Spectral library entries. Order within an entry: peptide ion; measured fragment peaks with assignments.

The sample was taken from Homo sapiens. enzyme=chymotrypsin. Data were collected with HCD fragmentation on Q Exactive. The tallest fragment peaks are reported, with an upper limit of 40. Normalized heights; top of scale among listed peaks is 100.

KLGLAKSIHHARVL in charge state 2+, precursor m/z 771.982
129.102	69	?
197.165	8	?
200.140	9	AK internal
242.186	7	b2
384.297	19	a4
387.271	12	y3
412.292	16	b4
455.334	23	a5
458.308	33	y4
483.329	30	b5
566.343	7	y10++
595.367	54	y5
611.422	43	b6
622.883	10	y11++
651.393	89	y12++
656.902	28	b12++
692.434	11	?
692.937	12	?
706.436	26	b13++
707.935	59	y13++
715.440	28	?
732.425	66	y6
754.462	10	?
754.960	11	?
757.354	12	?
762.982	44	parent-H2O++
763.475	66	parent-NH3++
766.042	12	?
766.375	9	?
811.538	18	b8
845.511	29	y7
932.540	100	y8
948.599	29	b9
1060.638	67	y9
1085.663	18	b10
1131.674	71	y10
1156.697	11	b11
1244.752	8	y11
1301.781	44	y12
1414.860	14	y13
How sure: 99%